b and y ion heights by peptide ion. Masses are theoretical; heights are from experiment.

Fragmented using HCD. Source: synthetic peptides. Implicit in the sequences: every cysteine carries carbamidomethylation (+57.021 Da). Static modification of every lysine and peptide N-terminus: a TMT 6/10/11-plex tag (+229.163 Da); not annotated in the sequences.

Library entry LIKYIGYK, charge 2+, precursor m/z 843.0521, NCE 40
343.25 100 b1
376.28 52 y1
456.34 53 b2
488.83 9 b4²⁺
539.34 21 y2
545.38 5 b5²⁺
573.89 5 b6²⁺
596.36 78 y3
615.39 10 y6²⁺
671.93 15 y7²⁺
709.44 37 y4
813.60 89 b3
872.51 47 y5
976.66 61 b4
1089.74 32 b5
1146.77 20 b6
1229.77 23 y6
1309.83 8 b7
1342.85 15 y7

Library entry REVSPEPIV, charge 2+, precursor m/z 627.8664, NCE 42
118.09 2 y1
231.17 13 y2
328.22 14 y3
351.21 21 b4²⁺
386.27 8 b1
399.74 11 b5²⁺
464.26 74 b6²⁺
512.78 100 b7²⁺
515.31 6 b2
569.33 6 b8²⁺
614.38 5 b3
701.41 14 b4
798.47 2 b5
869.46 2 y8
927.51 47 b6

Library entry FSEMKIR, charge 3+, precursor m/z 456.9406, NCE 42
175.12 100 y1
288.20 12 y2
377.24 21 b1
388.75 15 y4²⁺
464.27 26 b2
496.79 19 y6²⁺
541.31 41 b5²⁺
593.31 57 b3
724.35 11 b4
992.58 7 y6

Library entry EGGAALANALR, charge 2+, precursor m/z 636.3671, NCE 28
175.12 100 y1
288.20 7 y2
359.21 69 b1
416.23 13 b2
544.29 25 b4
615.33 64 b5
657.40 10 y6
728.41 48 b6
799.45 31 b7
856.50 8 y9
913.52 69 y10
984.53 28 b9
1097.62 32 b10

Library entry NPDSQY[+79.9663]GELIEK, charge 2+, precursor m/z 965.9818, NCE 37
344.21 100 b1
376.28 60 y1
441.27 6 b2
459.28 2 y6²⁺
505.32 38 y2
556.29 52 b3
618.40 23 y3
643.32 7 b4
731.49 16 y4
771.38 11 b5
794.38 4 y11²⁺
860.53 5 y5
1014.41 3 b6
1160.58 5 y7
1200.48 6 b8
1313.56 6 b9
1375.67 11 y9
1426.65 2 b10
1555.69 3 b11
1587.75 10 y11

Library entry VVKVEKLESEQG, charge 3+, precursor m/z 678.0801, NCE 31
204.10 28 y2
329.24 56 b1
393.29 44 b3²⁺
420.17 8 y4
428.31 32 b2
442.82 28 b4²⁺
507.34 72 b5²⁺
685.97 32 b6²⁺
742.51 24 b7²⁺
802.97 28 y10²⁺
807.03 44 b8²⁺
850.55 20 b9²⁺
852.50 100 y11²⁺
915.07 56 b10²⁺
1019.56 20 y7
1148.60 12 y8
1247.67 8 y9

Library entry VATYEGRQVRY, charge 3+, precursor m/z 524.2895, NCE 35
182.08 36 y1
329.24 13 b1
338.18 7 y2
389.72 100 y6²⁺
400.28 18 b2
437.25 9 y3
454.24 3 y7²⁺
501.32 57 b3
503.78 8 b7²⁺
535.77 3 y8²⁺
565.31 20 y4
567.81 11 b8²⁺
617.34 18 b9²⁺
621.81 17 y10²⁺
664.39 29 b4
793.43 35 b5

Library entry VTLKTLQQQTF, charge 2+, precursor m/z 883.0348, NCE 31
166.09 5 y1
267.13 6 y2
329.24 20 b1
395.19 2 y3
430.29 9 b2
501.34 13 b5²⁺
523.25 1 y4
543.37 8 b3
557.88 19 b6²⁺
621.91 44 b7²⁺
651.31 1 y5
685.94 65 b8²⁺
749.97 100 b9²⁺
764.39 3 y6
800.50 55 b10²⁺
900.63 13 b4
1001.68 11 b5
1114.76 13 b6
1222.70 8 y8
1242.82 18 b7
1335.78 4 y9
1370.88 8 b8
1436.83 18 y10
1498.94 1 b9

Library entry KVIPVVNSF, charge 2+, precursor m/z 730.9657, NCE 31
166.09 5 y1
253.12 14 y2
367.16 5 y3
448.82 15 b4²⁺
466.23 3 y4
498.35 100 b5²⁺
547.89 76 b6²⁺
587.43 14 b1
604.91 79 b7²⁺
648.43 33 b8²⁺
662.35 15 y6
686.50 30 b2
775.43 2 y7
799.58 72 b3
896.63 3 b4
995.70 37 b5
1094.77 27 b6
1208.81 9 b7

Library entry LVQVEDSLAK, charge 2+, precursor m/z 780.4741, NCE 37
343.25 100 b1
376.28 51 y1
442.32 56 b2
447.31 34 y2
560.40 9 y3
570.38 47 b3
647.43 36 y4
669.45 14 b4
762.46 11 y5
798.49 8 b5
891.50 13 y6
913.52 20 b6
990.57 10 y7
1000.55 10 b7
1113.64 5 b8
1118.63 7 y8
1184.67 5 b9
1217.69 9 y9

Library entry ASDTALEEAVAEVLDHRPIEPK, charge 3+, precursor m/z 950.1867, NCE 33
301.21 5 b1
376.28 7 y1
473.33 23 y2
503.27 18 b3
553.34 100 y7²⁺
602.37 3 y3
604.31 4 b4
675.35 7 b5
716.93 8 y10²⁺
781.45 3 y11²⁺
788.44 7 b6
812.51 16 y5
816.97 5 y12²⁺
902.02 4 y14²⁺
917.48 6 b7
966.54 3 y15²⁺
1019.03 6 b17²⁺
1031.06 4 y16²⁺
1046.52 7 b8
1105.67 8 y7
1117.56 5 b9
1123.12 2 y18²⁺
1124.09 2 b19²⁺
1173.65 9 y19²⁺
1188.62 14 b20²⁺
1216.63 4 b10
1274.68 3 y21²⁺
1287.66 2 b11
1416.71 4 b12
1743.89 6 b15

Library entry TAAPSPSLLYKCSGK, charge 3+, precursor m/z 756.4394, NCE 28
331.22 25 b1
376.28 14 y1
402.26 30 b2
433.30 9 y2
473.29 80 b3
519.31 16 y5²⁺
520.33 11 y3
600.84 20 y6²⁺
657.38 27 b5
680.36 23 y4
713.93 5 y8²⁺
757.44 100 y9²⁺
794.48 25 b11²⁺
805.97 20 y10²⁺
841.46 5 b7
849.49 7 y11²⁺
874.49 7 b12²⁺
898.01 82 y12²⁺
918.01 5 b13²⁺
933.53 20 y13²⁺
946.52 2 b14²⁺
954.55 7 b8
969.05 16 y14²⁺
1037.62 7 y5
1067.63 5 b9
1200.68 5 y6
1230.69 2 b10

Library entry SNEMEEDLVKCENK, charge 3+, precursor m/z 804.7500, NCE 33
317.20 11 b1
376.28 21 y1
431.25 7 b2
490.32 18 y2
560.29 25 b3
568.83 37 y5²⁺
618.36 18 y6²⁺
619.36 12 y3
674.90 100 y7²⁺
691.33 12 b4
732.42 19 y8²⁺
779.39 35 y4
796.94 25 y9²⁺
817.43 25 b10²⁺
820.37 14 b5
861.46 9 y10²⁺
897.44 5 b11²⁺
926.98 16 y11²⁺
949.41 9 b6
961.97 16 b12²⁺
991.50 5 y12²⁺
1018.99 14 b13²⁺
1048.52 14 y13²⁺
1064.44 54 b7
1136.65 12 y5
1177.52 11 b8
1235.72 9 y6
1276.59 9 b9

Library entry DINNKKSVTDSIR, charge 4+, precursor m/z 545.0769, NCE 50
175.12 100 y1
288.20 8 y2
345.20 84 b1
375.24 88 y3
458.28 16 b2
467.63 2 b6³⁺
490.26 7 y4
496.64 3 b7³⁺
522.32 5 b5²⁺
563.35 3 b9³⁺
572.32 16 b3
591.31 7 y5
601.69 7 b10³⁺
686.37 9 b4
690.38 4 y6
777.41 9 y7